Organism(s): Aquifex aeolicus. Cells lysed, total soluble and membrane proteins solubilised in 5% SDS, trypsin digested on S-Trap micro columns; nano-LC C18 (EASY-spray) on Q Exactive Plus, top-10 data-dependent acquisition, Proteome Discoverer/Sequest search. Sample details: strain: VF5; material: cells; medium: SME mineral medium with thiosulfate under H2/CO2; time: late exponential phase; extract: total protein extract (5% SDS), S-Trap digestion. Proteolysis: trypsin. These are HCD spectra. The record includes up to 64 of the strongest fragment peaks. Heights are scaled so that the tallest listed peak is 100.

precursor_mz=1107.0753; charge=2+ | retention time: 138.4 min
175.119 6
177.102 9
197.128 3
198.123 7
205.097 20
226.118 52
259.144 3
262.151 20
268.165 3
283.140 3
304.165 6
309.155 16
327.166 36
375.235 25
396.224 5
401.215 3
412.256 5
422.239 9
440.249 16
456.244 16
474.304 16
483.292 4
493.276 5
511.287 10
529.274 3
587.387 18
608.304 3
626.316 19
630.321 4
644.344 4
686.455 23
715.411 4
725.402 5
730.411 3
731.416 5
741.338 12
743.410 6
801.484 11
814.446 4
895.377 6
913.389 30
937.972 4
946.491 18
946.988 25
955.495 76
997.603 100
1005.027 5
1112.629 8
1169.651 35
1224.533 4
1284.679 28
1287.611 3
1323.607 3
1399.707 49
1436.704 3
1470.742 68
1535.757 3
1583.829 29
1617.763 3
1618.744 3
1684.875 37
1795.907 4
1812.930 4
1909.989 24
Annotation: 175.12: y1 | 177.10: a2 | 197.13: int. VP | 198.12: int. PQ-CO | 205.10: b2 | 226.12: int. PQ | 262.15: y2 | 304.17: b3 | 309.16: int. PQT-H2O | 327.17: int. PQT | 375.24: y3 | 401.22: b4 | 440.25: int. PQTL | 474.30: y4 | 511.29: int. PQTLA | 529.27: b5 | 587.39: y5 | 626.32: int. PQTLAD | 630.32: b6 | 686.46: y6 | 715.41: a7 | 725.40: b7-H2O | 743.41: b7 | 801.48: y7 | 814.45: b8 | 946.49: y18-H2O++ | 946.99: y18-NH3++ | 955.50: y18++ | 997.60: y9 | 1005.03: y19++ | 1112.63: y10 | 1169.65: y11 | 1284.68: y12 | 1399.71: y13 | 1470.74: y14 | 1583.83: y15 | 1684.88: y16 | 1795.91: y17-NH3 | 1812.93: y17 | 1909.99: y18
Putative IDs:
1. GFVPQTLADDGDPVDVLVISR	0.99
Modified residues: none
Theoretical neutral mass: 2212.1376 Da
Precursor mass error: -0.7 ppm
Matched intensity: 86%
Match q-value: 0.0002